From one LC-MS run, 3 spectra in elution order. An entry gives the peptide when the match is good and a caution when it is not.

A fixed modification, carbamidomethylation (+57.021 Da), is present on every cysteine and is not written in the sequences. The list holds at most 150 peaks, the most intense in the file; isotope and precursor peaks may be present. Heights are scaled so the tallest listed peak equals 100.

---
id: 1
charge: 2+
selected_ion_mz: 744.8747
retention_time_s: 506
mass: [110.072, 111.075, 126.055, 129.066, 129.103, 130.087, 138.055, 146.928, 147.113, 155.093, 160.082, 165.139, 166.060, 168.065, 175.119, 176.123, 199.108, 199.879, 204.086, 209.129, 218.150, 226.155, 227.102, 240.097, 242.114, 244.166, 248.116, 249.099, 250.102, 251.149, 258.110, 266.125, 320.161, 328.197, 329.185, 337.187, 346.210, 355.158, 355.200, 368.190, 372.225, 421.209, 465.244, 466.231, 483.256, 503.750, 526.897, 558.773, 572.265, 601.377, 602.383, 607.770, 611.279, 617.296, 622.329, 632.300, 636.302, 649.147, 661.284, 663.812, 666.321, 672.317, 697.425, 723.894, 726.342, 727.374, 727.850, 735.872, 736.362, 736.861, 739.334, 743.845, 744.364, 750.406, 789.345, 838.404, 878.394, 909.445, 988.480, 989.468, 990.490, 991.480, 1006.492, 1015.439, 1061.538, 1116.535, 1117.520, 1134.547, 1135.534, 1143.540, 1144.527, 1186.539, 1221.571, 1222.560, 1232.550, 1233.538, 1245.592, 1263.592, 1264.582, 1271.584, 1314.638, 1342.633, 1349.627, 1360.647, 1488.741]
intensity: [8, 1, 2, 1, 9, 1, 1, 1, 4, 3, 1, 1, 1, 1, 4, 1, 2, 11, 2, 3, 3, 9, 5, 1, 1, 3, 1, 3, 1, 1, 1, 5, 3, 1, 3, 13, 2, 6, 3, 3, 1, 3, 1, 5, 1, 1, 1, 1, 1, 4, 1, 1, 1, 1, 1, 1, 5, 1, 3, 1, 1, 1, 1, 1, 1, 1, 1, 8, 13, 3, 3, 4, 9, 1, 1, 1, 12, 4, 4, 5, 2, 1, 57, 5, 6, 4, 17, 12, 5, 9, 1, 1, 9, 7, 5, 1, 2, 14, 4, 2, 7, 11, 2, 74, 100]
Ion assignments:
147.113	y1 +K
218.150	y2 +A
346.210	y3 +Q
611.279	y5 +QD[Cation:Na]
739.334	y6 +Q
838.404	y7 +V
909.445	y8 +A
1006.492	y9 +P
503.750	y9^2+
1134.547	y10 +Q
1263.592	y11 +E
632.300	y11^2+
1360.647	y12 +P
226.155	b2 +KP
355.200	b3 +E
483.256	b4 +Q
750.406	b7 +PAV
1143.540	b10 +QQD[Cation:Na]
1271.584	b11 +Q
636.302	b11^2+
1342.633	b12 +A
129.103	y1-H2O
130.087	y1-NH3
328.197	y3-H2O
329.185	y3-NH3
988.480	y9-H2O
989.468	y9-NH3
1116.535	y10-H2O
1117.520	y10-NH3
558.773	y10-H2O^2+
1245.592	y11-H2O
672.317	y12-NH3^2+
209.129	b2-NH3
337.187	b3-H2O
465.244	b4-H2O
466.231	b4-NH3
1314.638	a12
735.872	precursor-H2O^2+
736.362	precursor-NH3^2+
1488.741	precursor
199.108	internal PE-CO
227.102	internal PE
240.097	internal EQ-H2O
258.110	internal EQ
355.158	internal PEQ
736.861	precursor-NH3^2+ isotope
Call: KPEQPAVQQDQAK plus a sodium ion in place of a proton (+21.982 Da), site not determined (90%)
Protein's organism: Apis mellifera
Observed mass: 1487.735 Da

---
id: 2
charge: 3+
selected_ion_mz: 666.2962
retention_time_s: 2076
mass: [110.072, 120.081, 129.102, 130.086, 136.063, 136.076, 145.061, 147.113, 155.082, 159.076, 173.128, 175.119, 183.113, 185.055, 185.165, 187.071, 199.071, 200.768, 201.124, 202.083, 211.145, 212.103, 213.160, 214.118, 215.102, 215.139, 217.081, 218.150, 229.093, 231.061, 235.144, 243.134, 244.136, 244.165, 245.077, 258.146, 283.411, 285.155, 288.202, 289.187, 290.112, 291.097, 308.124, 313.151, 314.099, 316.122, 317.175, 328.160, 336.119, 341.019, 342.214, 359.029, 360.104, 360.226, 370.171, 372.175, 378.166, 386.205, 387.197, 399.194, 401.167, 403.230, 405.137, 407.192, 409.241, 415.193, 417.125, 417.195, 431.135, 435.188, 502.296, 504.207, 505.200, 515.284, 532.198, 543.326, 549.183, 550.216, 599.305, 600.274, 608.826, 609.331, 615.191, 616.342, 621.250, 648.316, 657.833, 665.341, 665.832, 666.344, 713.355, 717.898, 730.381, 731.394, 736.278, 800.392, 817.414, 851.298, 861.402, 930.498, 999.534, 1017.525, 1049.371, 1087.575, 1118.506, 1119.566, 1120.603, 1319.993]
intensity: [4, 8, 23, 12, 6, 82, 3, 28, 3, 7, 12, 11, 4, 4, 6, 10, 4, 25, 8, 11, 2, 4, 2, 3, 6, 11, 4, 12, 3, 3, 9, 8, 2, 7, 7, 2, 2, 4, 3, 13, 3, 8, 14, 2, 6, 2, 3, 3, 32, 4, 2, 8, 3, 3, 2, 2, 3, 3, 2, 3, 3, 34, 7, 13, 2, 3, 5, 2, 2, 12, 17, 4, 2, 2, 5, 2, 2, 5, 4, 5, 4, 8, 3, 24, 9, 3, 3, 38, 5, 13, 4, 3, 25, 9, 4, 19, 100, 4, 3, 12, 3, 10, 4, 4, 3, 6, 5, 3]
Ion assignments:
147.113	y1 +K
218.150	y2 +A
289.187	y3 +A
403.230	y4 +N
502.296	y5 +V
616.342	y6 +N
730.381	y7 +N
817.414	y8 +S
930.498	y9 +L
1017.525	y10 +S
336.119	b3 +N[Deamidated]GY
435.188	b4 +V
550.216	b5 +D
621.250	b6 +A
736.278	b7 +D
851.298	b8 +D
129.102	y1-H2O
130.086	y1-NH3
201.124	y2-NH3
386.205	y4-NH3
713.355	y7-NH3
800.392	y8-NH3
532.198	b5-H2O
1049.371	b10-H2O
145.061	a2
308.124	a3
407.192	a4
159.076	internal DA-CO
187.071	internal DA
199.071	internal ES-H2O
202.083	internal SN
214.118	internal NV
215.102	internal VD
217.081	internal ES
229.093	internal NN
231.061	internal DD
245.077	internal DE
285.155	internal VNA
316.122	internal SNN
328.160	internal NNV
360.104	internal DDE
378.166	internal YVD
401.167	internal VDAD
415.193	internal SNNV
417.125	internal DADD
417.195	internal ESLS
136.076	immonium Y
Call: N[Deamidated]GYVDADDESLSNNVNAAK (99%)
Explained intensity: 65%
Protein's organism: Apis mellifera
Observed mass: 1995.867 Da

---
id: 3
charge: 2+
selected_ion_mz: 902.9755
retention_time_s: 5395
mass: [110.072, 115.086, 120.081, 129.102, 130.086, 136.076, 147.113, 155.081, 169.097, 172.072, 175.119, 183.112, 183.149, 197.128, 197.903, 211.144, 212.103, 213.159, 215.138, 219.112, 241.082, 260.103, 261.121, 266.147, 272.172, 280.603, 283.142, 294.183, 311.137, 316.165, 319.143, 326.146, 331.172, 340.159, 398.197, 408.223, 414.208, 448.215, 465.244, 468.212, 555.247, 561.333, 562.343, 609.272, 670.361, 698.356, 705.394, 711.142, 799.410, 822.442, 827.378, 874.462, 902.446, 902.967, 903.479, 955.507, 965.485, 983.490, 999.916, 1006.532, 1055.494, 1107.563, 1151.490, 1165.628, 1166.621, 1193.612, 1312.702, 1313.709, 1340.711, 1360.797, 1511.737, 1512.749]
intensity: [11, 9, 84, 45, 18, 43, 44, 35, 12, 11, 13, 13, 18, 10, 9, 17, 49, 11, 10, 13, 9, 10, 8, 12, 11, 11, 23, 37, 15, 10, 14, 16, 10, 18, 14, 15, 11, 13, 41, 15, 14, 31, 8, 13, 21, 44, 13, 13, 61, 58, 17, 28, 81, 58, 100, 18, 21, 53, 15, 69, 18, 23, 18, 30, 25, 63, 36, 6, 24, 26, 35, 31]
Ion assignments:
147.113	y1 +K
294.183	y2 +F
408.223	y3 +N
465.244	y4 +G
822.442	y7 +PLF
1006.532	y9 +PS
1107.563	y10 +T
698.356	b6
799.410	b7 +T
983.490	b9 +PS
1193.612	b11 +PL
1340.711	b12 +F
1511.737	b14 +GN
129.102	y1-H2O
130.086	y1-NH3
448.215	y4-NH3
965.485	b9-H2O
1165.628	a11
1312.702	a12
902.967	precursor^2+
172.072	internal GN
183.149	internal PL-CO
197.128	internal IT-H2O
211.144	internal PL
215.138	internal IT
120.081	immonium F
1166.621	a11 isotope
1313.709	a12 isotope
1512.749	b14 isotope
Call: RGIM[Oxidation]Q[Ammonia-loss]ITPSPLFGNFK (70%)
Observed mass: 1803.936 Da

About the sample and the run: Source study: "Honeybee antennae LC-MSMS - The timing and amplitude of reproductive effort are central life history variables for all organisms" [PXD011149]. Source organism: Apis mellifera. Nurse bee antennae homogenized in liquid nitrogen, urea/thiourea/CHAPS lysis, trypsin digestion, high pH reversed-phase fractionation into 7 fractions; nano-LC-MS/MS on Q Exactive HF with EASY-nLC 1200; label-free quantification in PEAKS. Cleavage enzyme: trypsin.